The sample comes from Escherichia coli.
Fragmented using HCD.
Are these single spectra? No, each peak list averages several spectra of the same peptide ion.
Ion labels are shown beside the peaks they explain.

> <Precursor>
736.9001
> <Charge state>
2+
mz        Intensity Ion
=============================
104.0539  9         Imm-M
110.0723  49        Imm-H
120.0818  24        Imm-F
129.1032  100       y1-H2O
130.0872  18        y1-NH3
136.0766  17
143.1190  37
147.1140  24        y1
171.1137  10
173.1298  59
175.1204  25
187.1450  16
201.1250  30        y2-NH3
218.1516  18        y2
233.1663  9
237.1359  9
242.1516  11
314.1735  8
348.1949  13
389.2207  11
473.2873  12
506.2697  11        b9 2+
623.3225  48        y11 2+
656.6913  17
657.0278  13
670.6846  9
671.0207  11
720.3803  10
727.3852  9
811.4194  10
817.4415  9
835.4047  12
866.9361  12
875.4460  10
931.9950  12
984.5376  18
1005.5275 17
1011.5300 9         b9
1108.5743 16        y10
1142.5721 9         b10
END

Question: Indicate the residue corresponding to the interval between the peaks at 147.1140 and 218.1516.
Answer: The observed gap, 71.0376, agrees with the residue mass of alanine (A), 71.0371.

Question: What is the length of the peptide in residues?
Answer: Number of residues: 13.

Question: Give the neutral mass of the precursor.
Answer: Subtract 1.00728 from the m/z and multiply the result by 2: 1471.786 Da.

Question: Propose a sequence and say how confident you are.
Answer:
- KVHGDIDFVMLAK 99%

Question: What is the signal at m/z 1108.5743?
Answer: The peak at m/z 1108.5743 is y10: the last 10 residues (GDIDFVMLAK), charge 1+.

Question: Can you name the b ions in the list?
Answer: b9 and b10.